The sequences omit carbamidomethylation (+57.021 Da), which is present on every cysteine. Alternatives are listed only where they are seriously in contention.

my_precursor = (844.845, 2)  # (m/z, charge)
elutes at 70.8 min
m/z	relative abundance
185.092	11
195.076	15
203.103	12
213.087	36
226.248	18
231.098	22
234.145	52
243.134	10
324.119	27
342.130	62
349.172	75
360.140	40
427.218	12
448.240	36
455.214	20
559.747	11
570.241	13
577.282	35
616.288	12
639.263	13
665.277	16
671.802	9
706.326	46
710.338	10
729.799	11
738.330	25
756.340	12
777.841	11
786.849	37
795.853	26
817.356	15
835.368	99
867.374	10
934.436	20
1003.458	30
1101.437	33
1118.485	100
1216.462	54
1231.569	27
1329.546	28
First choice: ETELDS[Phospho]VEEEVDSK
Confidence: 0.99
Not ruled out: nothing close
Mods: phosphorylation on S6
Formula: C65H106N15O35P
Matched intensity: 83%
Cleavages seen: 11 of 13
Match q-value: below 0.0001
Marked peaks: 234.145 [y2 +SK]; 349.172 [y3 +D]; 448.240 [y4 +V]; 577.282 [y5 +E]; 706.326 [y6 +E]; 835.368 [y7 +E]; 934.436 [y8 +V]; 1101.437 [y9 +S[Phospho]]; 1216.462 [y10 +D]; 1329.546 [y11 +L]; 665.277 [y11++]; 729.799 [y12++ +E]; 231.098 [b2 +ET]; 360.140 [b3 +E]; 817.356 [y7-H2O]; 1003.458 [y9-H3PO4]; 1118.485 [y10-H3PO4]; 559.747 [y10-H3PO4++]; 1231.569 [y11-H3PO4]; 616.288 [y11-H3PO4++]; 213.087 [b2-H2O]; 342.130 [b3-H2O]; 455.214 [b4-H2O]; 570.241 [b5-H2O]; 756.340 [b7-H3PO4]; 203.103 [a2]; 795.853 [parent-H3PO4++]; 243.134 [internal-EL]

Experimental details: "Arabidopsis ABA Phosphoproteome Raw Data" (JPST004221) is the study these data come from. Organism of origin: Arabidopsis thaliana. Sample details: strain: Col-0; genotype: wild type; material: root; treatment: abscisic acid (ABA); dose: 50 µM; time: 0 min; extract: phosphopeptide enrichment (HAMMOC). Digestion was done with trypsin. Peptides were fragmented with HCD and the spectra were recorded on Q Exactive.